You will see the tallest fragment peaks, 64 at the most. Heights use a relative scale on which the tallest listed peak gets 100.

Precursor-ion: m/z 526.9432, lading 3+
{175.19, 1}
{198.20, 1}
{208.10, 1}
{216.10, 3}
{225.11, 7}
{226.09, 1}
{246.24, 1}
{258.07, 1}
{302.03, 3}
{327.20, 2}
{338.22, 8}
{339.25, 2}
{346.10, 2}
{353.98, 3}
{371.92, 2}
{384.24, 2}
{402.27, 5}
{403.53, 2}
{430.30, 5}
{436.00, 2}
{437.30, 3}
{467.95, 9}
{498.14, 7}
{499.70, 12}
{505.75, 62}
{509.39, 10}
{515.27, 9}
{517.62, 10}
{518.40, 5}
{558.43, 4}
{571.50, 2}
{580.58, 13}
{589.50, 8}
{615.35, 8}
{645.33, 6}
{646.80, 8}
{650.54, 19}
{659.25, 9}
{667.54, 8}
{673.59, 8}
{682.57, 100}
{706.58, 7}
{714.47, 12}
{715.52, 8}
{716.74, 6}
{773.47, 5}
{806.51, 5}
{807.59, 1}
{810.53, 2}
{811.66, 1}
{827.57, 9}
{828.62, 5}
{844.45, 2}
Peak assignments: b2 216.10 | b4 402.27 | y4 430.30 | y8(2+) 467.95 | y5 558.43 | y10-18(2+) 580.58 | y10(2+) 589.50 | b6 645.33 | y11(2+) 646.80 | y6 659.25 | b12(2+) 667.54 | y12(2+) 682.57 | b7 773.47 | y7 806.51 | y7 isotope 807.59
Possible sequences:
1) SKADQDKM[Oxidation]TQALVK	99%
Explained intensity: 43%
Backbone bonds with an ion: 9 of 13
From protein: Elongation factor G (fusA, A6QEJ9)
Location: 416-429
Order not shown by the fragments: S1-K2, Q5-D6, A11-L12, V13-K14

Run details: The biological source of the sample is Staphylococcus aureus subsp. aureus str. Newman. The sample: strain: Newman; material: cells; medium: chemically defined medium without methionine; treatment: methionine addition after methionine deprivation; dose: 10 mM methionine. The digestion used trypsin. MS2 resolution: low (0.5 m/z tolerance).